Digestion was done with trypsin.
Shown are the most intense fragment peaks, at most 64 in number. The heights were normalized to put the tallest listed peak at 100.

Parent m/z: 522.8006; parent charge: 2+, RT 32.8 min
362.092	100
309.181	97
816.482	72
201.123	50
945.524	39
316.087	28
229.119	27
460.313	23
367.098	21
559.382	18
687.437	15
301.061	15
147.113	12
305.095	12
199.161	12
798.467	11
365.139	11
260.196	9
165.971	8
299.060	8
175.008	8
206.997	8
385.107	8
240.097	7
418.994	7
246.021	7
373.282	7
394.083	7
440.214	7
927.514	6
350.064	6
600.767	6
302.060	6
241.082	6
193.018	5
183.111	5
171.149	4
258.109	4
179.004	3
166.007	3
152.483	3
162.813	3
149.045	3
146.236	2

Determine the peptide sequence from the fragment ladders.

With m/z 522.8006 and charge 2+, the precursor has a neutral mass of 1043.587 Da.

The y ions, taken from the C-terminus, build up from water plus a proton (19.018):
y1 147.113: +128.095 = K
y2 260.196: +113.083 = L/I
y3 373.282: +113.086 = L/I
y4 460.313: +87.031 = S
y5 559.382: +99.069 = V
y6 687.437: +128.055 = Q
y7 816.482: +129.045 = E
y8 945.524: +129.042 = E
Subtract the last y ion from the whole peptide (MH+): 99.07 = V

Sequence matched: VEEQVSLLK (theoretical mass 1043.586 Da). The ladders do not distinguish L from I.

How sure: confident
Peaks accounted for: 816.482 (y7), 201.123 (a2), 945.524 (y8), 229.119 (b2), 460.313 (y4), 559.382 (y5), 687.437 (y6), 147.113 (y1), 798.467 (y7-H2O), 260.196 (y2), 240.097 (internal EQ-H2O), 373.282 (y3), 927.514 (y8-H2O), 258.109 (internal EQ)